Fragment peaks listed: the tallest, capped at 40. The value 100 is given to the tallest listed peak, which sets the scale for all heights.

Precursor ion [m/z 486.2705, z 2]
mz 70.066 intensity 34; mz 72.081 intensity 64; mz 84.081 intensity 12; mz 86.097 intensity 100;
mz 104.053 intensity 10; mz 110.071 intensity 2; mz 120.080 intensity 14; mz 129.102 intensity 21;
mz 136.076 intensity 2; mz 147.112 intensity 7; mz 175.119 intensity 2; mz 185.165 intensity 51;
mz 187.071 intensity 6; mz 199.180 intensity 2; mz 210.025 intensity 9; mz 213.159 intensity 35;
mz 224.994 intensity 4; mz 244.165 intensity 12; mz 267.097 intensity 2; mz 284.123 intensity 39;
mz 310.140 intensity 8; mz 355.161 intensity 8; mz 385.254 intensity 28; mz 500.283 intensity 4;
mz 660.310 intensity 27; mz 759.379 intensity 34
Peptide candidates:
#1 VLVC(+57.02)DPLR [firm]
Calculated monoisotopic mass: 970.5270 Da
Error: -0.6 ppm
Intensity explained: 71%
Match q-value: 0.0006
Protein match: Erythronate-4-phosphate dehydrogenase (pdxB, Q88L20)
Protein positions: 142-149
Protein's organism: Pseudomonas putida
Ions assigned:
mz 70.066 intensity 34 immonium P; mz 72.081 intensity 64 immonium V; mz 84.081 intensity 12 unassigned; mz 86.097 intensity 100 immonium L/I;
mz 104.053 intensity 10 unassigned; mz 110.071 intensity 2 unassigned; mz 120.080 intensity 14 unassigned; mz 129.102 intensity 21 unassigned;
mz 136.076 intensity 2 unassigned; mz 147.112 intensity 7 unassigned; mz 175.119 intensity 2 y1; mz 185.165 intensity 51 a2;
mz 187.071 intensity 6 unassigned; mz 199.180 intensity 2 unassigned; mz 210.025 intensity 9 unassigned; mz 213.159 intensity 35 b2;
mz 224.994 intensity 4 unassigned; mz 244.165 intensity 12 unassigned; mz 267.097 intensity 2 unassigned; mz 284.123 intensity 39 unassigned;
mz 310.140 intensity 8 unassigned; mz 355.161 intensity 8 unassigned; mz 385.254 intensity 28 y3; mz 500.283 intensity 4 y4;
mz 660.310 intensity 27 y5; mz 759.379 intensity 34 y6

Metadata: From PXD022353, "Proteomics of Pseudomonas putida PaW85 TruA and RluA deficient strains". Species sampled: Pseudomonas putida KT2440. Experimental condition: strain: PaW85 (KT2440 isogenic); material: whole cells; genotype: rluA deletion; medium: M9 glucose + casamino acids; time: mid-log phase. The peptides come from proteins digested with trypsin. Which instrument? LTQ Orbitrap XL.